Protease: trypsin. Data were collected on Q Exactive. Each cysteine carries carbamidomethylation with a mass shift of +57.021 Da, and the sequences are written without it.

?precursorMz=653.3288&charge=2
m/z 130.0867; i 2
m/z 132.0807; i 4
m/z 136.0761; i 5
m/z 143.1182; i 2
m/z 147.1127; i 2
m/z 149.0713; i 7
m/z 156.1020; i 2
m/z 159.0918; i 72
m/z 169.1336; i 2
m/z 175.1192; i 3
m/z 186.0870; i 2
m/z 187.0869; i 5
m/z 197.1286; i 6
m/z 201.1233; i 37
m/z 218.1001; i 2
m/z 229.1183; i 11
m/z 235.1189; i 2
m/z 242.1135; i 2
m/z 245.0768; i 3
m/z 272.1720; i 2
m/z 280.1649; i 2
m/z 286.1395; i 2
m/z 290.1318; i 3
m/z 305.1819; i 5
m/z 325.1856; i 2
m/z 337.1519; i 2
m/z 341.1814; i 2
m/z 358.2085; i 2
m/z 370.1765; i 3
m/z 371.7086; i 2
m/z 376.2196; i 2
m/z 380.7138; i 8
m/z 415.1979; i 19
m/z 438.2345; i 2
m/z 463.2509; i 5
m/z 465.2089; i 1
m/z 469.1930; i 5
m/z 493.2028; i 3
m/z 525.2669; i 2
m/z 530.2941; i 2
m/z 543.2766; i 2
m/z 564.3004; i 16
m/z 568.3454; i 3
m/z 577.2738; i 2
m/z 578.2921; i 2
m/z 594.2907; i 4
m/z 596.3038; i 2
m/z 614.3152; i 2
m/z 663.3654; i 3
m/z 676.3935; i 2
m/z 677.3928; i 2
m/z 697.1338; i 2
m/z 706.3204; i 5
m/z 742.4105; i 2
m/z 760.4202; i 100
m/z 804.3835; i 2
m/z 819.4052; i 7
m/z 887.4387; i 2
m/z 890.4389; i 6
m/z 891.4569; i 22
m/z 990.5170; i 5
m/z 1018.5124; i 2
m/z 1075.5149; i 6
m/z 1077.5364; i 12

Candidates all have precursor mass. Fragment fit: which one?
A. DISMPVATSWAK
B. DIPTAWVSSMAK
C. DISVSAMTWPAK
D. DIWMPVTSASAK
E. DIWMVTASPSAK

D. The counts of b and y ions that match are 4 for A, 3 for B, 5 for C, 12 for D and 8 for E.

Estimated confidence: 99%
Peak assignments:
y1	147.1127
y3	305.1819
y4	376.2196
y5	463.2509
y6	564.3004
y7	663.3654
y8	760.4202
y8^2	380.7138
y9	891.4569
y10	1077.5364
b2	229.1183
b3	415.1979
y1-NH3	130.0867
y4-H2O	358.2085
y8-H2O	742.4105
y8-H2O^2	371.7086
a2	201.1233
internal PV-CO	169.1336
internal PV	197.1286
internal PVTSAS	543.2766
Imm-W	159.0918